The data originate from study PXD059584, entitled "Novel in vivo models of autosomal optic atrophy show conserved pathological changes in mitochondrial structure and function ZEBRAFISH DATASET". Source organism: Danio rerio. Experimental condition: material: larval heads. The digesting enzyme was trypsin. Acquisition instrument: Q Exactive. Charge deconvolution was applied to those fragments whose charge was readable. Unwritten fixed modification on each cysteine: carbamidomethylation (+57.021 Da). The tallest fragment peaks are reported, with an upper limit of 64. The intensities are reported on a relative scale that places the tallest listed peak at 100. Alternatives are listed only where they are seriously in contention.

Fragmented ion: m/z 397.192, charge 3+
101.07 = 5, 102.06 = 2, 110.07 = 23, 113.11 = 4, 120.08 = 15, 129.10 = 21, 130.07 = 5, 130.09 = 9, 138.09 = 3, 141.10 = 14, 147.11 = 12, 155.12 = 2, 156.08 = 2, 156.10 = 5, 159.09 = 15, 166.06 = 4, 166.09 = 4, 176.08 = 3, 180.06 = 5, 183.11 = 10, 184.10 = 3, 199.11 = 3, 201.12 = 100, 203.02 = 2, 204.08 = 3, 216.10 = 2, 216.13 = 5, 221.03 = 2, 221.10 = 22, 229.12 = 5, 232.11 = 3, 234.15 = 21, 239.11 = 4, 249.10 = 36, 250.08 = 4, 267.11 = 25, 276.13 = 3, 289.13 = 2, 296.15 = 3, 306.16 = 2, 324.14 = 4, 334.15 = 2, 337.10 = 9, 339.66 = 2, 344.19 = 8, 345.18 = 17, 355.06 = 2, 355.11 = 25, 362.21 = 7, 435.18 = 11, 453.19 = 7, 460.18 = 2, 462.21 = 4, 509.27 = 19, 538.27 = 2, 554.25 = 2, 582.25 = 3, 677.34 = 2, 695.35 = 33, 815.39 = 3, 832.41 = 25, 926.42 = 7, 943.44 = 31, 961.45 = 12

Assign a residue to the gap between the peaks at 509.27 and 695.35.
The distance between the peaks is 186.08, which fits the residue mass of tryptophan (W), 186.08.

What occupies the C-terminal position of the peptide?
K = lysine.

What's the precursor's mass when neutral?
1188.554 Da = 3 × (m/z − 1.00728).

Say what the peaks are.
147.11 y(1) +K, 234.15 y(2) +S, 362.21 y(3) +Q, 509.27 y(4) +F, 695.35 y(5) +W, 832.41 y(6) +H, 961.45 y(7) +E, 229.12 b(2) +DL, 129.10 y(1)-H2O, 130.09 y(1)-NH3, 216.13 y(2)-H2O, 344.19 y(3)-H2O, 345.18 y(3)-NH3, 677.34 y(5)-H2O, 339.66 y(5)-NH3(2+), 815.39 y(6)-NH3, 943.44 y(7)-H2O, 201.12 a(2), 216.10 int. QS, 239.11 int. EH-CO, 249.10 int. EH-H2O, 267.11 int. EH, 276.13 int. FQ, 296.15 int. HW-CO, 306.16 int. WF-CO, 324.14 int. HW, 334.15 int. WF, 435.18 int. EHW-H2O, 453.19 int. EHW, 462.21 int. WFQ, 101.07 imm Q, 102.06 imm E, 110.07 imm H, 120.08 imm F, 159.09 imm W

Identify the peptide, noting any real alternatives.
DLEHWFQSK (confident, 99%)